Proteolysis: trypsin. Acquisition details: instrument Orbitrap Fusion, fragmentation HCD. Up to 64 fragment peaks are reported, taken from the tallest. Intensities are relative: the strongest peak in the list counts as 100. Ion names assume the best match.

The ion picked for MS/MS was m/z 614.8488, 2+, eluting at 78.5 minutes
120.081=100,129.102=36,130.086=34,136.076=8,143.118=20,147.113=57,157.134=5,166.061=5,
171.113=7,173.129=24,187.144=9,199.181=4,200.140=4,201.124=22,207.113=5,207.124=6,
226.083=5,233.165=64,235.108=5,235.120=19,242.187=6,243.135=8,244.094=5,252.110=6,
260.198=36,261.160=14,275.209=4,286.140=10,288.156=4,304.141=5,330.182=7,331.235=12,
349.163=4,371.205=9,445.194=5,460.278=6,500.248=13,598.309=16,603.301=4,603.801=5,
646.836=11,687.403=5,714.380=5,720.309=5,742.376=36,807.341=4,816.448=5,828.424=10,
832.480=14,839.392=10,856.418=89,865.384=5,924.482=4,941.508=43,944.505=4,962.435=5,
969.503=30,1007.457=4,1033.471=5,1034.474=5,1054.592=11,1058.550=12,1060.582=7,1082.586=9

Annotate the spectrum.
{"y(1) +K": 147.113, "y(2) +L": 260.198, "b(3) +RVD": 371.205, "b(4) +E": 500.248, "b(6) +LE": 742.376, "b(7) +N": 856.418, "b(8) +I": 969.503, "b(9) +L": 1082.586, "y(1)-H2O": 129.102, "y(1)-NH3": 130.086, "y(2)-H2O": 242.187, "b(7)-NH3": 839.392, "a(6)": 714.380, "a(7)": 828.424, "a(8)": 941.508, "a(9)": 1054.592}

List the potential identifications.
RVDELENILK, 0.99
Looks chimeric with: LFSISPHNQENLEAIK, 3+, precursor 613.99. Ions: b(2) 261.160, y(3) 331.235, y(4) 460.278, y(6) 687.403, y(7) 816.448, y(8) 944.505, y(9) 1058.550